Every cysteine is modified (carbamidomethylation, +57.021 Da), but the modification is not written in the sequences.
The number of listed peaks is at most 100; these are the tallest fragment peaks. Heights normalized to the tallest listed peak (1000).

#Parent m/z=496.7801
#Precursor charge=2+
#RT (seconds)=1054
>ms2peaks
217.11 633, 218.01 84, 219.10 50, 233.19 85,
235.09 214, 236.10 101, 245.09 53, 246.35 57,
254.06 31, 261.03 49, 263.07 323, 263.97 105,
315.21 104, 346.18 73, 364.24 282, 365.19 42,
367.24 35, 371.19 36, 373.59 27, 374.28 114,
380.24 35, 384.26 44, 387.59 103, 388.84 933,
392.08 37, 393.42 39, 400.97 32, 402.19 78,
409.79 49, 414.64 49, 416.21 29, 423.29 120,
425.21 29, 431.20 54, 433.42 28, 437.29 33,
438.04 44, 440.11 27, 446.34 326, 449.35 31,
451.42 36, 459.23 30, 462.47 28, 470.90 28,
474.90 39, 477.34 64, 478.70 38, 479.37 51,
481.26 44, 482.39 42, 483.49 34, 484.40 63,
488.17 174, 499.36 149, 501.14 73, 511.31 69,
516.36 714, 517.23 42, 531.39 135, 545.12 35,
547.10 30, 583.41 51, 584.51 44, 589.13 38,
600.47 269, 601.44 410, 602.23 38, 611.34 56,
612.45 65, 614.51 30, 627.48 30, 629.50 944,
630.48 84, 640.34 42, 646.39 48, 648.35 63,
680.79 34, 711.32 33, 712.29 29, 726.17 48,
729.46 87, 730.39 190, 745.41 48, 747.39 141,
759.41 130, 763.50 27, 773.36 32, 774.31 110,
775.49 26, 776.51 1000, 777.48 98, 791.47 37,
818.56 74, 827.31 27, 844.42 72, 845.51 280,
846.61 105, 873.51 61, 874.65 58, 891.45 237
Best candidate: TDFLNRVK [almost certain, 99%]
Modifications: none
Monoisotopic mass: 991.5451 Da
Error: +0.6 ppm
Protein match: Large ribosomal subunit protein eL21 (rpl-21, P34334)
Protein positions: 103-110
Taxon: Caenorhabditis elegans
Fragment annotation: 516.36: y4, 629.50: y5 +L, 315.21: y5++, 776.51: y6 +F, 388.84: y6++, 891.45: y7 +D, 446.34: y7++, 217.11: b2 +TD, 364.24: b3 +F, 477.34: b4 +L, 747.39: b6 +NR, 374.28: b6++, 384.26: y3-H2O, 499.36: y4-NH3, 612.45: y5-NH3, 873.51: y7-H2O, 346.18: b3-H2O, 459.23: b4-H2O, 729.46: b6-H2O, 730.39: b6-NH3, 365.19: b3 isotope, 517.23: y4 isotope, 630.48: y5 isotope, 777.48: y6 isotope

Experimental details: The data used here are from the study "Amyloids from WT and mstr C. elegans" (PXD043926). The sample was sourced from Caenorhabditis elegans. Recorded for this sample: strain: N2; genotype: wild type; material: whole worms; time: young adult; extract: amyloid enrichment (water-recovered, NaCl-precipitated insoluble fraction). Cleaved with trypsin. Mass spectrometer Orbitrap Fusion Lumos, fragmentation HCD. Fragment masses are of low resolution, good to about 0.5 m/z.